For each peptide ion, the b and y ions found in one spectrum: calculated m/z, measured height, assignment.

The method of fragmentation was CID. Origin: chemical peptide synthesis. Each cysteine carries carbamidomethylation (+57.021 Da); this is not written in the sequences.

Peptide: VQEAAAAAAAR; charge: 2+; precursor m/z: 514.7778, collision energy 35
[
175.1190[4] (y1),
228.1343[34] (b2),
246.1561[7] (y2),
301.1745[2] (y7++),
317.1932[13] (y3),
336.6930[2] (y8++),
357.1768[22] (b3),
388.2303[21] (y4),
401.2143[4] (y9++),
428.2140[22] (b4),
459.2674[28] (y5),
465.2436[38] (y10++),
499.2511[55] (b5),
530.3045[35] (y6),
570.2882[16] (b6),
601.3416[32] (y7),
641.3253[14] (b7),
672.3787[34] (y8),
712.3624[10] (b8),
783.3995[9] (b9),
801.4213[100] (y9),
854.4366[3] (b10)
]

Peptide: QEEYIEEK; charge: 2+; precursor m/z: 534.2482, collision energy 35
[
258.1085[12] (b2),
259.6447[2] (y4++),
276.1554[19] (y2),
341.1763[1] (y5++),
387.1510[27] (b3),
405.1980[100] (y3),
470.2189[4] (y7++),
518.2820[59] (y4),
663.2985[4] (b5),
681.3454[29] (y5),
792.3410[6] (b6),
810.3880[18] (y6),
921.3836[2] (b7),
939.4305[2] (y7)
]

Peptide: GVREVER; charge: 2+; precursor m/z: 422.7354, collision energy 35
[
157.0972[5] (b2),
175.1190[68] (y1),
221.6241[4] (b4++),
271.1583[1] (b5++),
304.1616[6] (y2),
313.1983[9] (b3),
335.6796[3] (b6++),
344.6905[37] (y5++),
394.2247[9] (y6++),
403.2299[22] (y3),
442.2408[9] (b4),
532.2725[17] (y4),
541.3093[15] (b5),
670.3519[100] (b6),
688.3737[11] (y5)
]

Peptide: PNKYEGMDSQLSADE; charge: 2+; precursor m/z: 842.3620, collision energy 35
[
263.0874[5] (y2),
334.1245[2] (y3),
340.1979[7] (b3),
421.1565[8] (y4),
468.2000[1] (b8++),
503.2613[8] (b4),
534.2406[9] (y5),
575.7453[1] (b10++),
632.3038[23] (b5),
662.2991[5] (y6),
675.8033[3] (b12++),
689.3253[8] (b6),
711.3219[9] (b13++),
749.3312[15] (y7),
768.8354[100] (b14++),
793.8356[3] (y14++),
820.3658[23] (b7),
864.3582[3] (y8),
935.3928[34] (b8),
995.3986[3] (y9),
1022.4247[5] (b9),
1052.4200[16] (y10),
1150.4834[14] (b10),
1181.4626[6] (y11),
1263.5674[27] (b11),
1344.5260[6] (y12),
1350.5995[4] (b12),
1421.6366[2] (b13),
1472.6210[3] (y13)
]

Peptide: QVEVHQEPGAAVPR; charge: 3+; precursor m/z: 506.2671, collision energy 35
[
272.1717[11] (y2),
334.1979[100] (y7++),
371.2401[14] (y3),
425.7063[5] (b7++),
442.2773[35] (y4),
462.7485[5] (y9++),
513.3143[8] (y5),
531.2780[8] (y10++),
570.3358[14] (y6),
580.8122[11] (y11++),
645.3335[16] (y12++),
667.3886[41] (y7),
850.4053[5] (b7)
]

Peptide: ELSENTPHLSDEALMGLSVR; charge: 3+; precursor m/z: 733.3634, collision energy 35
[
243.1339[2] (b2),
274.1874[4] (y2),
331.6863[3] (y6++),
361.2194[15] (y3),
388.2284[2] (y7++),
423.7469[2] (y8++),
474.3035[16] (y4),
531.3250[100] (y5),
573.2515[1] (b5),
612.2806[1] (b11++),
645.8397[2] (y12++),
662.3654[68] (y6),
674.2991[1] (b6),
676.8019[2] (b12++),
712.3204[10] (b13++),
714.3692[4] (y13++),
762.8956[21] (y14++),
768.8625[22] (b14++),
775.4495[20] (y7),
813.4194[16] (y15++),
834.3827[25] (b15++),
846.4866[8] (y8),
862.8934[5] (b16++),
870.4409[14] (y16++),
919.4355[12] (b17++),
934.9622[7] (y17++),
962.9515[10] (b18++),
975.5292[3] (y9),
978.4782[68] (y18++),
1090.5562[3] (y10),
1177.5881[1] (y11)
]

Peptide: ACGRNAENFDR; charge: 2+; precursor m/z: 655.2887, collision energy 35
[
232.0750[2] (b2),
290.1459[1] (y2),
437.2143[6] (y3),
445.1976[8] (b4),
511.2441[4] (y8++),
539.7549[17] (y9++),
551.2573[37] (y4),
559.2405[8] (b5),
568.2329[6] (b10++),
619.7702[4] (y10++),
630.2776[7] (b6),
680.2998[8] (y5),
751.3369[11] (y6),
759.3203[36] (b7),
865.3799[19] (y7),
873.3632[10] (b8),
1020.4316[8] (b9),
1021.4810[3] (y8),
1135.4585[100] (b10)
]